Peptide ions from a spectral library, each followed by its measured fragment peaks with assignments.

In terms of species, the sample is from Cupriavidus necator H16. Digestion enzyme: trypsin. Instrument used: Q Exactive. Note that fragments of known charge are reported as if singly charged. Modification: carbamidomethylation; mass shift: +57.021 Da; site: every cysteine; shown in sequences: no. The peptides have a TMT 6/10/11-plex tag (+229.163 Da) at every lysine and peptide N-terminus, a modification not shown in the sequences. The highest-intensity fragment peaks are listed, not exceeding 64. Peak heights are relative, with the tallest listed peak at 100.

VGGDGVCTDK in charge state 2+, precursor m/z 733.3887
1465.772   100.0 (prec+)
230.171   45.2 (whole tag)
1310.646   26.7
376.277   25.3 (y1+)
558.310   16.0 (b4+)
908.473   12.0 (y6+)
1090.505   10.0 (b9+)
329.240   9.0 (b1+)
1137.543   9.0 (y9+)
301.245   8.4 (a1+)
173.150   7.7
1311.766   6.3
880.462   5.6
714.398   5.5 (b6+)
752.382   5.5 (y4+)
1312.636   4.8
587.430   4.8
267.110   4.4
1447.769   4.2
1292.638   3.9
686.405   3.9 (a6+)
1308.650   3.7
186.154   3.4
1236.608   3.3
744.410   3.2
1108.513   3.2
386.261   2.9 (b2+)
615.330   2.9 (b5+)
491.304   2.5 (y2+)
110.072   2.3
592.354   2.1 (y3+)
204.135   2.1
668.382   2.1
799.509   1.9
1421.747   1.9
874.426   1.8 (b7+)
559.436   1.8
443.284   1.7 (b3+)
1080.517   1.7 (y8+)
155.127   1.6
156.124   1.6
983.419   1.6
136.076   1.6
361.212   1.5
313.245   1.5
454.193   1.5
175.120   1.5
1148.526   1.4
249.099   1.3
851.447   1.3 (y5+)
147.114   1.2
175.157   1.2
539.340   1.2
250.120   1.2
846.434   1.2 (a7+)
502.282   1.1
112.088   1.1
278.115   1.1
229.168   1.1
120.081   1.1
133.044   1.0 (C(cam) immonium)
143.119   1.0
1023.492   1.0 (y7+)
Chance of being right: 99%

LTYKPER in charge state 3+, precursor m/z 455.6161
1364.836   100.0 (prec+)
230.171   78.7 (whole tag)
1209.714   74.5
175.120   59.2 (y1+)
376.277   45.4
1665.033   40.2
120.082   37.3
964.627   23.0 (b4+)
1151.616   19.5
193.098   18.3
943.577   17.6
1298.880   14.6
444.304   14.2 (b2+)
136.077   13.6 (Y immonium)
220.628   13.3
475.346   12.5
685.504   12.4
936.633   11.6 (a4+)
158.093   11.1 (y1-NH3+)
489.361   11.0
177.103   10.8
1022.586   10.6 (y6+)
110.072   10.3
1192.692   10.1
1190.720   9.6 (b6+)
112.088   9.5 (R-NH3 immonium)
1056.596   9.3
132.082   9.3
173.151   9.1
1509.919   9.1
1054.603   8.6
101.072   8.2
102.056   7.8 (E immonium)
1042.645   7.7
358.230   7.5
315.261   7.4 (a1+)
384.189   7.2 (y3-NH3+)
186.154   7.1
401.216   6.5 (y3+)
908.522   6.5
1135.675   6.4
403.288   6.3
577.315   6.3
188.068   6.1
116.072   6.0
1014.649   6.0
602.373   6.0
1162.726   5.9 (a6+)
1511.913   5.5
1143.759   5.5
227.104   5.5
500.303   5.3
574.413   5.1
420.222   5.0
771.515   5.0
143.119   4.9
810.507   4.9
689.396   4.8
1648.011   4.7
559.436   4.5
915.580   4.5
183.089   4.3
677.370   4.2
1105.663   4.2
Chance of being right: 95%

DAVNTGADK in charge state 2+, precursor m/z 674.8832
1348.767   100.0
230.171   54.4 (whole tag)
1193.648   38.6
1071.659   24.3
376.277   17.6 (y1+)
1329.752   15.6
1175.634   14.6
657.470   11.5
1185.689   10.5
345.199   9.3 (b1+)
416.236   8.2 (b2+)
1312.732   7.8
1203.710   6.8
515.303   6.7 (b3+)
1331.737   6.6
173.150   6.3
457.299   6.1
301.245   5.8
973.477   5.7 (b8+)
186.154   5.3
834.457   5.2 (y6+)
828.575   5.2
1087.656   4.7
301.209   4.7
504.349   4.5
228.135   4.4
273.214   4.3
343.256   4.1
892.496   4.1
564.358   4.0
1020.554   3.8
361.266   3.7
629.347   3.6 (b4+)
619.363   3.6 (y4+)
928.637   3.6
771.554   3.5
933.525   3.3 (y7+)
617.433   3.2
1004.557   3.1 (y8+)
1029.558   3.1
1157.613   3.0
917.541   3.0
720.411   3.0 (y5+)
743.557   2.9
315.261   2.9
585.358   2.8
630.474   2.7
785.436   2.7
388.242   2.7 (a2+)
143.119   2.6
764.436   2.6
491.305   2.6 (y2+)
175.120   2.5
1285.740   2.4
327.204   2.4
503.351   2.4
1119.607   2.4
693.400   2.3
956.634   2.3
656.392   2.2
601.353   2.1 (y4-H2O+)
487.308   2.0 (a3+)
188.161   2.0
730.394   2.0 (b5+)
Chance of being right: 90%

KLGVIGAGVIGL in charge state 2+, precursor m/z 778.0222
1154.770   100.0 (b8+)
1253.838   36.4 (b9+)
1097.748   24.2 (b7+)
1225.843   20.8 (a9+)
1026.711   19.6 (b6+)
856.606   17.4 (b4+)
230.171   17.4 (whole tag)
969.689   13.8 (b5+)
828.611   10.4 (a4+)
376.277   7.6
120.082   7.5
757.536   6.8 (b3+)
175.120   6.7
1069.753   5.6 (a7+)
941.694   4.7 (a5+)
110.072   4.3
171.114   4.2 (y2-H2O+)
587.430   4.1 (b1+)
136.077   3.9
143.119   3.6
1366.920   3.3 (b10+)
189.124   3.3 (y2+)
814.452   2.7
173.151   2.5
285.157   2.2 (int. GAGV)
197.129   2.2
475.345   2.2
230.153   2.1
302.209   2.1 (y3+)
195.114   2.1
185.166   2.1
132.103   2.0 (y1+)
1367.742   2.0
177.103   1.9
228.136   1.9 (int. AGV)
101.072   1.8
169.098   1.8
187.072   1.7
302.100   1.7
1423.941   1.7 (b11+)
102.056   1.7
186.154   1.7
999.647   1.7
158.093   1.6
167.094   1.6
169.135   1.6
257.162   1.6
186.088   1.5 (int. GAG)
159.093   1.5
157.098   1.5 (int. GV)
1000.542   1.5
147.114   1.4
290.188   1.4
141.103   1.4
464.273   1.4
656.430   1.3
700.513   1.3 (b2+)
555.894   1.3
116.071   1.2
173.093   1.2
159.078   1.2
258.146   1.2
112.088   1.2
1098.735   1.2
Chance of being right: 99%